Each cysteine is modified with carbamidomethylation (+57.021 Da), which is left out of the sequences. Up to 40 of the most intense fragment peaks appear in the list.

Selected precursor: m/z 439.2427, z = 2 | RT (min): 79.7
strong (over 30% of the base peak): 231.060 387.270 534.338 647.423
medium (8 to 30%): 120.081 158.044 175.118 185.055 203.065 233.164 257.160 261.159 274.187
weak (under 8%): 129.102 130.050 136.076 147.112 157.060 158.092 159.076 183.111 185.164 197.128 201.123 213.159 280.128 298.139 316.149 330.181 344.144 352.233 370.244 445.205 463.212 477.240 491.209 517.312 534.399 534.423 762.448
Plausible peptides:
- DDLFVLR - 0.45
- DDLVFLR - 0.25
- another sequence or form - 0.30
The peaks leave doubt about the order of one residue pair.
Assignments, assuming the first: 120.081: imm(F), 158.092: y(1)-NH3, 175.118: y(1), 185.164: internal VL-CO, 203.065: a(2), 213.159: internal VL, 231.060: b(2), 233.164: internal LF-CO, 261.159: internal LF, 316.149: a(3), 344.144: b(3), 370.244: y(3)-NH3, 387.270: y(3), 491.209: b(4), 517.312: y(4)-NH3, 534.338: y(4), 647.423: y(5), 762.448: y(6)

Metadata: The sample analysed here came from Marchantia polymorpha. Conditions of this sample: run type: fraction series; material: thallus with rhizoids; pooled conditions: Tak-1, Tak-2, Mpfer-1, Mpmri-1; extract: strong cation exchange fractionation; fraction: SCX fraction 5. Cleavage enzyme: trypsin. Setup: Q Exactive Plus, HCD.